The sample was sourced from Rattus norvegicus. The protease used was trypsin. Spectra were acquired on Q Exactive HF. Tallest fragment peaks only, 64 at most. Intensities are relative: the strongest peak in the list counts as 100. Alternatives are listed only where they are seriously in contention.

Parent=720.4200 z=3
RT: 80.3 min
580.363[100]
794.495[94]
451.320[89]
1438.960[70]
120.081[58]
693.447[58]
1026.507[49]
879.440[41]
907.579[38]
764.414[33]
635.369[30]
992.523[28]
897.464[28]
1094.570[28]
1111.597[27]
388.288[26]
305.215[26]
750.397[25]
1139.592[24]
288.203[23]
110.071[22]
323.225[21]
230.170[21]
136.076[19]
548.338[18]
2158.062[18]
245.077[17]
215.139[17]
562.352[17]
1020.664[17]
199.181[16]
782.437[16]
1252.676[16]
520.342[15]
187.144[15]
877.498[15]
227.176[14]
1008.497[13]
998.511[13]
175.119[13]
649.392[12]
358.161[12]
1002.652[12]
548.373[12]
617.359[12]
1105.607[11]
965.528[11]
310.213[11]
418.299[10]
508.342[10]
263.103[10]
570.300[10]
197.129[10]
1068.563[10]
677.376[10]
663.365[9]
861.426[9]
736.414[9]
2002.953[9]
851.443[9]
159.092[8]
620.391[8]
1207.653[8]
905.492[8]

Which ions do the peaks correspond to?
451.320 -> y1+ +K(tmtpro); 580.363 -> y2+ +E; 693.447 -> y3+ +L; 794.495 -> y4+ +T; 907.579 -> y5+ +L; 1020.664 -> y6+ +L; 263.103 -> b2+ +FD; 782.437 -> b4+ +SK(tmtpro); 897.464 -> b5+ +D; 1026.507 -> b6+ +E; 1139.592 -> b7+ +I; 570.300 -> b7++; 1252.676 -> b8+ +L; 562.352 -> y2-H2O+; 1002.652 -> y6-H2O+; 1008.497 -> b6-H2O+; 998.511 -> a6+; 1111.597 -> a7+; 187.144 -> internal LT-CO; 197.129 -> internal LT-H2O; 199.181 -> internal IL-CO; 215.139 -> internal LT; 227.176 -> internal IL; 245.077 -> internal DE; 358.161 -> internal DEI; 520.342 -> internal SK(tmtpro); 548.338 -> internal K(tmtpro)D; 617.359 -> internal DSK(tmtpro)-H2O; 635.369 -> internal DSK(tmtpro); 677.376 -> internal K(tmtpro)DE; 750.397 -> internal DSK(tmtpro)D; 764.414 -> internal SK(tmtpro)DE; 120.081 -> Imm-F; 305.215 -> intact tag

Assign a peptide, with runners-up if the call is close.
FDSK(tmtpro)DEILLTLEK(tmtpro) [99%]

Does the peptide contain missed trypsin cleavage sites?
1, on the C-terminal side of K4.

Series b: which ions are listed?
b2, b4, b5, b6, b7 and b8.

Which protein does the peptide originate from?
Mitochondrial-processing peptidase subunit alpha (Pmpca, P20069), residues 122 to 134.